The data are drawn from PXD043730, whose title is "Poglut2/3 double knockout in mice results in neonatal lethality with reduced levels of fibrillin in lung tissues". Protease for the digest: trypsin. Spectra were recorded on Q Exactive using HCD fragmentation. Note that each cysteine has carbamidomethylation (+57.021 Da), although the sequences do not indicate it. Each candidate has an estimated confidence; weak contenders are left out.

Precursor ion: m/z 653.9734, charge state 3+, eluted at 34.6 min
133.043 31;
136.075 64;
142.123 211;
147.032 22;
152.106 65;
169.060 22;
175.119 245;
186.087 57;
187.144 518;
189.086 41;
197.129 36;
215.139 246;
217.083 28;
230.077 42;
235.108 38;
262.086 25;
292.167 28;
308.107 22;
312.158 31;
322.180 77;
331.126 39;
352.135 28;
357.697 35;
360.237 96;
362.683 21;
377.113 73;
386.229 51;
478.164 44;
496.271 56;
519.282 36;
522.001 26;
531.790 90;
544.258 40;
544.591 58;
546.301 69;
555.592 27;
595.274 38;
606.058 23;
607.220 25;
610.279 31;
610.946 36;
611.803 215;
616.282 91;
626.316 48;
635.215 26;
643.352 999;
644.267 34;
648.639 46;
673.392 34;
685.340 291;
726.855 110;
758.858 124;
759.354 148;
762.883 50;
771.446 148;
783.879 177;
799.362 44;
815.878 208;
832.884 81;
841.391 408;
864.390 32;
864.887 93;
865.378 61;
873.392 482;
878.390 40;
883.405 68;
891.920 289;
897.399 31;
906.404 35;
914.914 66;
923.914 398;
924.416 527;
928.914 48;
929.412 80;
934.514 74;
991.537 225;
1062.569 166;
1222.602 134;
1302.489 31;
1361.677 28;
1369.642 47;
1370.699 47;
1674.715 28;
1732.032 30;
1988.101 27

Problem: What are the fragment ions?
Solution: {"y1": 175.119, "y3": 360.237, "y5": 546.301, "y6": 643.352, "y6^2+": 322.180, "y7": 771.446, "y7^2+": 386.229, "y8": 934.514, "y9": 991.537, "y9^2+": 496.271, "y10": 1062.569, "y10^2+": 531.790, "y11": 1222.602, "y11^2+": 611.803, "y12^2+": 685.340, "y13^2+": 758.858, "y14^2+": 815.878, "y14^3+": 544.258, "y15^2+": 873.392, "y16^2+": 923.914, "y16^3+": 616.282, "b2": 215.139, "y13-64^2+": 726.855, "y14-64^2+": 783.879, "y15-64^2+": 841.391, "y15-18^2+": 864.390, "y15-17^2+": 864.887, "y16-64^2+": 891.920, "y16-18^2+": 914.914, "b2-18": 197.129, "b3-18": 312.158, "a2": 187.144, "internal TD-28": 189.086, "internal TD": 217.083, "internal DN": 230.077, "internal NM[Oxidation]": 262.086, "internal YK": 292.167, "internal FC": 308.107, "internal TDN": 331.126, "internal DNM[Oxidation]": 377.113, "internal TDNM[Oxidation]": 478.164, "imm(C(cam))": 133.043, "imm(Y)": 136.075, "y14^3+ iso1": 544.591, "y13^2+ iso1": 759.354, "y16^2+ iso1": 924.416}

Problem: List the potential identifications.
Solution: ITDNM[Oxidation]FCAGYKPGEGKR 99%